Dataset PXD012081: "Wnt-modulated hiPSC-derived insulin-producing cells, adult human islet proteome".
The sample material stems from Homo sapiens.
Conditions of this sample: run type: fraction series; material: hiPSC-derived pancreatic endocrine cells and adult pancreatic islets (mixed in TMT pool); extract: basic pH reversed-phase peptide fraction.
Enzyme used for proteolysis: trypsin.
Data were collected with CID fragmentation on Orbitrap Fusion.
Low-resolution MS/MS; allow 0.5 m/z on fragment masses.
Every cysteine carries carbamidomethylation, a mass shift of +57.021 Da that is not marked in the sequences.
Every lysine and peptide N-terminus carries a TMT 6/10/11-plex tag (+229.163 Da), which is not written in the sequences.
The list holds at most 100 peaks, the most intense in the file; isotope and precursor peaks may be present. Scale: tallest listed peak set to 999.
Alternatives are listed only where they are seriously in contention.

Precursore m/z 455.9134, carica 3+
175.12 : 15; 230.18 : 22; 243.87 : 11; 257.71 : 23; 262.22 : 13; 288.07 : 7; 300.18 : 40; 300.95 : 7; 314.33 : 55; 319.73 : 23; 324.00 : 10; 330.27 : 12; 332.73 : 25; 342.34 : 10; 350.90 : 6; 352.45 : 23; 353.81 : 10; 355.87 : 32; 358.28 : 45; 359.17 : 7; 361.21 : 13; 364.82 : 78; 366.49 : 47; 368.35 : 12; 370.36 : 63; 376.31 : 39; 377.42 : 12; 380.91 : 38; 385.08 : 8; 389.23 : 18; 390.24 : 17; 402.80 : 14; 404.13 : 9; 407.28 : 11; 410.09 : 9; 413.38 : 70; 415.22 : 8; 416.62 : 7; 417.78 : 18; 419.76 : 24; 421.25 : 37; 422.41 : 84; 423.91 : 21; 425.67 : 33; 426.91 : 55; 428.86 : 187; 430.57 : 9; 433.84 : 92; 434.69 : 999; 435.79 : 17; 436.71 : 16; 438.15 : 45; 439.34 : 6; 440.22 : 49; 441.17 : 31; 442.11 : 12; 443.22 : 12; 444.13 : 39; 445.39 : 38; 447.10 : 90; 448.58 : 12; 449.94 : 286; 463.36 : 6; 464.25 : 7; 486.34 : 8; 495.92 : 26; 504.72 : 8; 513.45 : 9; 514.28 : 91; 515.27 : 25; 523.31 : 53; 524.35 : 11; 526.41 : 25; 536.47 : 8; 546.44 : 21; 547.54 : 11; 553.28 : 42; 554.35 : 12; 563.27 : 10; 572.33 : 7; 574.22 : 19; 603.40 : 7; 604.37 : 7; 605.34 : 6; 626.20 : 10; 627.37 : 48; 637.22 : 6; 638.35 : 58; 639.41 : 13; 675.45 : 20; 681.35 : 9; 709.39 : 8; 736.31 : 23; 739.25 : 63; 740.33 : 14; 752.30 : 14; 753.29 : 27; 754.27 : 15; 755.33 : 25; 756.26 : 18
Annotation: [(376.31, "y(1)"), (523.31, "y(2)"), (638.35, "y(3)"), (370.36, "y(4)++"), (426.91, "y(5)++"), (514.28, "b(2)"), (627.37, "b(3)"), (364.82, "b(4)++"), (422.41, "b(5)++"), (358.28, "y(1)-H2O"), (449.94, "precursor-H2O+++"), (359.17, "y(1)-H2O 13C"), (377.42, "y(1) 13C"), (515.27, "b(2) 13C"), (524.35, "y(2) 13C"), (639.41, "y(3) 13C")]
Sequence: M[Oxidation]HITDM[Oxidation]K
Confidence: firm, 99%
PTMs: oxidation on M1 and oxidation on M6; Molecular formula: C52[13C]8H102N12[15N]2O17S2; Theoretical neutral mass: 1364.7198 Da; Mass error: -1.0 ppm; Intensity explained: 25%; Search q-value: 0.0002; Measured neutral mass: 1364.718 Da